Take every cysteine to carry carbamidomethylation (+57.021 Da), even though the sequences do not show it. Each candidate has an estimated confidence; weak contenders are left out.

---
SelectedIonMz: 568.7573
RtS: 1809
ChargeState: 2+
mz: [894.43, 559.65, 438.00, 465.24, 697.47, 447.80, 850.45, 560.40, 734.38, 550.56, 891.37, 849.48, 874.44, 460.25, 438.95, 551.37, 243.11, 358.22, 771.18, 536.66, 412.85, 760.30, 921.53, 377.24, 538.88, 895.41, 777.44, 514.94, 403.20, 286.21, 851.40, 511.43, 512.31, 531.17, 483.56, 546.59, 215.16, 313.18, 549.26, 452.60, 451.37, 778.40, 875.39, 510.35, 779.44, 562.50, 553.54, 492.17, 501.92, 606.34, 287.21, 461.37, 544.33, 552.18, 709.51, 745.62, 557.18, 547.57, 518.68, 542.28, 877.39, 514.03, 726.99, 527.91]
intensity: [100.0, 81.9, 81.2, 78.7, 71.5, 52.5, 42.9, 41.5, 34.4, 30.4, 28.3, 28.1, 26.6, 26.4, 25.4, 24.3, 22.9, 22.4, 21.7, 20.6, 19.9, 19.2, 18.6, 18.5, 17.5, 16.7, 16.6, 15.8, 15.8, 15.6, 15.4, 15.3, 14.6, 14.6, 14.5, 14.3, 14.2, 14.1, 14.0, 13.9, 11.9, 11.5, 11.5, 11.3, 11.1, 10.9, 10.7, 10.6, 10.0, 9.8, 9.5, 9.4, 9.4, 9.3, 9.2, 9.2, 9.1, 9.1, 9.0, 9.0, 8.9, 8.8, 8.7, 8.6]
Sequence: LECGANDMKV, probability 0.99
Elemental formula: C45H77N13O17S2; Error: -0.1 ppm; Cleavages seen: 7 of 9; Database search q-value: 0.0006; Source protein: Uromodulin (UMOD, P07911); Observed mass: 1135.500 Da
Fragment matches: y3 377.24 | y4 492.17 | y5 606.34 | y7 734.38 | y8 894.43 | y8++ 447.80 | b2 243.11 | b3 403.20 | b4 460.25 | b5 531.17 | b7 760.30 | b8 891.37 | y8-NH3 877.39 | a2 215.16 | precursor-H2O++ 559.65 | b4 isotope 461.37 | y8 isotope 895.41

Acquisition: The sample was prepared from Homo sapiens. The study asks whether a non-polymerizing form of uromodulin that keeps the external hydrophobic patch (THP+EHP) exists in urine and serum. Uromodulin was immunoprecipitated from human urine (after removing polymerizing THP) or from serum and digested with trypsin or chymotrypsin to map its C terminus by LC-MS/MS with different fragmentation modes. Enzymatic digestion was performed using trypsin. Fragmentation mode: CID. Fragments were measured at unit resolution, so match them within 0.5 m/z.